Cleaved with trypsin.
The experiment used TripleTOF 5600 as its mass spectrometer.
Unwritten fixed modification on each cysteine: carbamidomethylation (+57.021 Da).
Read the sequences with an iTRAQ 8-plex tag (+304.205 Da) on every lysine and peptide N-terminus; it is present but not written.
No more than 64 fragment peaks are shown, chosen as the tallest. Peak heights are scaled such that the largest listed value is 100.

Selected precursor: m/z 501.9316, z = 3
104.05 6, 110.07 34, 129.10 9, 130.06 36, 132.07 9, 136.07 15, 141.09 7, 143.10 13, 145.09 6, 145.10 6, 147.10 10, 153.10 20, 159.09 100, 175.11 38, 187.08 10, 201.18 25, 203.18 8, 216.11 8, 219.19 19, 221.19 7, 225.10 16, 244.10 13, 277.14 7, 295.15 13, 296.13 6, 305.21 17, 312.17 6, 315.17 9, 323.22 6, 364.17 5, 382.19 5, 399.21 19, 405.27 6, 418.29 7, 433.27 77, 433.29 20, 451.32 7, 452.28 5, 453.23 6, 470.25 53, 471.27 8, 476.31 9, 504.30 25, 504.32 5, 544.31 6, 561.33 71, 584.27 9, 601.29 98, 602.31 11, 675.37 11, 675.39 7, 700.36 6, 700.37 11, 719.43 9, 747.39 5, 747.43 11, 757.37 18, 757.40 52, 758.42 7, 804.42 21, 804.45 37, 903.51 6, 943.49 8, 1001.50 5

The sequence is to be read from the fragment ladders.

With m/z 501.9316 and charge 3+, the precursor has a neutral mass of 1502.773 Da.

In the y series, reading runs from the C-terminus and begins at water plus a proton (19.018):
y1 175.11: +156.09 = R
y2 312.17: +137.06 = H
y3 399.21: +87.04 = S
y4 470.25: +71.04 = A
y5 601.29: +131.04 = M
y6 700.36: +99.07 = V
y7 757.37: +57.01 = G
From the end of the y ladder to the whole peptide (MH+): 746.41 = a gap, left open

b-ion series, N-terminus onward, starting at 1.007 (a proton):
b1 433.27: +432.26 = Q with the terminal +304.21
b2 504.30: +71.03 = A
b3 561.33: +57.03 = G
b4 747.39: +186.06 = W
b5 804.42: +57.03 = G
b6 903.51: +99.09 = V

The assignment is QAGWGVMASHR, and calculation gives its mass as 1502.772 Da.

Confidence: 0.99
Peak annotations:
ion	m/z
y5	601.29
b1	433.27
b3	561.33
y4	470.25
y1	175.11
b2	504.30
b5	804.42
y3	399.21
y7	757.37
y2-NH3	295.15
y5-NH3	584.27
a2	476.31
a1	405.27
y2	312.17
int ASH	296.13
b6	903.51
b3-NH3	544.31
y6	700.36
y3-NH3	382.19
b4	747.39